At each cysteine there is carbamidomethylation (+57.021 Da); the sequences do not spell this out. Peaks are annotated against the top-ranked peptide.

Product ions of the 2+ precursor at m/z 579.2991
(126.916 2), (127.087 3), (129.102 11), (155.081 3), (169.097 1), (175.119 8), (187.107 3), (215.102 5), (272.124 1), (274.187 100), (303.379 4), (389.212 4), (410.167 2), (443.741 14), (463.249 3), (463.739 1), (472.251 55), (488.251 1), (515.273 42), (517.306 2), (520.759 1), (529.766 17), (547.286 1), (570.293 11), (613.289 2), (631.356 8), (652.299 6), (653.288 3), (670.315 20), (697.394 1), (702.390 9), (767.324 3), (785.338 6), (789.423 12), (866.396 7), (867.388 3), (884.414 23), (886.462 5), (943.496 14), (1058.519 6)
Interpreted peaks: 127.087 = int GP-CO; 155.081 = int GP; 175.119 = y1; 187.107 = a2; 215.102 = b2; 272.124 = b3; 274.187 = y2; 389.212 = y3; 443.741 = y8^2; 463.249 = y9-H2O^2; 463.739 = y9-NH3^2; 472.251 = y9^2; 517.306 = y4; 520.759 = y10-H2O^2; 529.766 = y10^2; 570.293 = precursor-H2O^2; 631.356 = y5; 702.390 = y6; 789.423 = y7; 866.396 = b9-H2O; 867.388 = b9-NH3; 884.414 = b9; 943.496 = y9; 1058.519 = y10
Suggested sequence: VDGPSANKDVR (99%)
Mods: none
Precursor error: -0.0 ppm
Explained intensity: 74%
Measured neutral mass: 1156.584 Da
Order taken from the database: none

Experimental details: Protein digestion was performed with trypsin. The experiment used HCD for fragmentation.